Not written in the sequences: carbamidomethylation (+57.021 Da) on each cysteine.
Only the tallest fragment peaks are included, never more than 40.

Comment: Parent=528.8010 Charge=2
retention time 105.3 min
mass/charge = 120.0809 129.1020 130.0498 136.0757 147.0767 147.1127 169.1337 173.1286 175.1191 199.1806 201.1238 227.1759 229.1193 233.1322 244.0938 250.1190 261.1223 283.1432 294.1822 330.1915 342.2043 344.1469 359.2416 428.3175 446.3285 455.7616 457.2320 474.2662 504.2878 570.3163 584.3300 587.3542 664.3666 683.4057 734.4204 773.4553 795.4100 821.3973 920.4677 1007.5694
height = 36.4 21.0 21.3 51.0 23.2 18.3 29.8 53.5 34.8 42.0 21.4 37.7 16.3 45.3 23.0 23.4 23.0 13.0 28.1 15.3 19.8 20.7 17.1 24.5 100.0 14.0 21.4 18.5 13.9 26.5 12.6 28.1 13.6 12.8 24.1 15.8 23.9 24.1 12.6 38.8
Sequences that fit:
1) LLVEDLLNQ: 99%
Mods: none
Elemental formula: C47H81N11O16
Precursor mass error: +1.1 ppm
Matched intensity: 20%
Backbone bonds with an ion: 5 of 8
From protein: Uncharacterized protein (Rv3081, O53298)
Measured neutral mass: 1055.587 Da
Residues the ladder does not order: V3-D5
What each peak is: 147.0767 -> y1; 261.1223 -> y2; 227.1759 -> b2; 570.3163 -> b5; 683.4057 -> b6; 130.0498 -> y1-NH3; 244.0938 -> y2-NH3; 199.1806 -> a2

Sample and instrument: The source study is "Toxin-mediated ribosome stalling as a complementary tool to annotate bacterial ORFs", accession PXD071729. Sample organism: Mycobacterium tuberculosis H37Rv. Digestion of the proteins employed trypsin. Measured on Orbitrap Eclipse.